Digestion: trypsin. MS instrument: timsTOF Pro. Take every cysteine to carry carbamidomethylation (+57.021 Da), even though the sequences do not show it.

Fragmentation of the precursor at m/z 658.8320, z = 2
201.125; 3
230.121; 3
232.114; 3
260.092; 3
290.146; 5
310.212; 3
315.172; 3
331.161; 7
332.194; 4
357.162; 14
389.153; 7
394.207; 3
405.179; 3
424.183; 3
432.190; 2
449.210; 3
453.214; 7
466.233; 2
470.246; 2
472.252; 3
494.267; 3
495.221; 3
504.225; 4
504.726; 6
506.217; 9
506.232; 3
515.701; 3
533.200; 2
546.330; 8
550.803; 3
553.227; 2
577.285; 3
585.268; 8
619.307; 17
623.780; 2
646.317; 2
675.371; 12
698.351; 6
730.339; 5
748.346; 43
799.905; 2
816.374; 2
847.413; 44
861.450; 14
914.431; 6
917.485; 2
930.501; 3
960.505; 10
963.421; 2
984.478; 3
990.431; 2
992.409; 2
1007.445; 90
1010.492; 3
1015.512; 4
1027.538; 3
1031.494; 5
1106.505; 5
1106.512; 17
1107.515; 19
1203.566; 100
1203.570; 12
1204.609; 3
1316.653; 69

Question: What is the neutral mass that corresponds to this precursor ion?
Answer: M = (m/z − 1.00728) × 2 = 1315.649 Da.

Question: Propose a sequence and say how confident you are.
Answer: IPVCVELTDDR
Confidence: 99%

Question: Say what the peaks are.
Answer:
1203.57  y10
1007.45  y8
1316.65  prec
847.41  y7
748.35  y6
1107.52  y9+i
1106.51  y9
619.31  y5
357.16  int(PVC)
506.22  y4
585.27  int(PVCVE)
698.35  b6
730.34  y6-H2O
290.15  y2
504.23  y8^2
310.21  b3
495.22  y8-H2O^2
470.25  b4

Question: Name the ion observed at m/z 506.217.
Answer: Assignment for m/z 506.217: y4, i.e. the last 4 residues (TDDR), charge 1+.